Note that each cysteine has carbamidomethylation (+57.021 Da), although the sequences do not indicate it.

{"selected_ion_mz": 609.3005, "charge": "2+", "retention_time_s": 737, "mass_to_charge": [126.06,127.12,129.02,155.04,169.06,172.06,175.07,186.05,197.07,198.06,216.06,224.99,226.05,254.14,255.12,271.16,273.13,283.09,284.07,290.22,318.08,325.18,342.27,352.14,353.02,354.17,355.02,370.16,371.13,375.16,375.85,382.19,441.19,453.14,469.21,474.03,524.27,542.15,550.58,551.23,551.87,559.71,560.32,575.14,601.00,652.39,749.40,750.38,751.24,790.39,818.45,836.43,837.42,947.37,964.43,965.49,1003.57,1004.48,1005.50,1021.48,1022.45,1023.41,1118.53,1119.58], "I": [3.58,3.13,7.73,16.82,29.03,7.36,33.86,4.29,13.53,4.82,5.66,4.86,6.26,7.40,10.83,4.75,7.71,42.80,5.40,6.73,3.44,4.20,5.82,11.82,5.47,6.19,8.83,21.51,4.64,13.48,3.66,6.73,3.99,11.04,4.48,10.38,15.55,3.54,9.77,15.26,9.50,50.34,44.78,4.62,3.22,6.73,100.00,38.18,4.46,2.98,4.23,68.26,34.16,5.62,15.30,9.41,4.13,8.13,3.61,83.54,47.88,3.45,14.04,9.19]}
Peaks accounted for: 175.07 y1 +R, 290.22 y2 +D, 453.14 y3 +Y, 524.27 y4 +A, 652.39 y5 +Q, 749.40 y6 +P, 375.16 y6++, 836.43 y7 +S, 964.43 y8 +Q, 1021.48 y9 +G, 1118.53 y10 +P, 559.71 y10++, 197.07 b2 +VP, 254.14 b3 +G, 382.19 b4 +Q, 469.21 b5 +S, 273.13 y2-NH3, 818.45 y7-H2O, 947.37 y8-NH3, 1003.57 y9-H2O, 1004.48 y9-NH3, 169.06 a2, 354.17 a4, 750.38 y6 iso1, 837.42 y7 iso1, 965.49 y8 iso1, 1005.50 y9-NH3 iso1, 1022.45 y9 iso1, 1119.58 y10 iso1
Potential peptides:
  VPGQSPQAYDR	confident
Modified residues: none
Molecular formula: C52H80N16O18
Theoretical neutral mass: 1216.5836 Da
Precursor error: +2.3 ppm
Intensity explained: 68%
Measured neutral mass: 1216.586 Da
Residues the ladder does not order: none

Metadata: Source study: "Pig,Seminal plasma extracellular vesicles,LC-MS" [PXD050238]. The sample was sourced from Sus scrofa domesticus. Proteomics of seminal plasma extracellular vesicles from boars with extremely high or low sperm motility, to find protein biomarkers related to sperm motility. Twelve boars were studied, six per motility group. Recorded for this sample: strain: Yorkshire; material: seminal plasma extracellular vesicles; extract: ultracentrifugation-isolated vesicles, urea lysis, FASP trypsin digest. Digested with trypsin. Spectra were recorded on Orbitrap Fusion using HCD fragmentation. Fragments were measured at unit resolution, so match them within 0.5 m/z.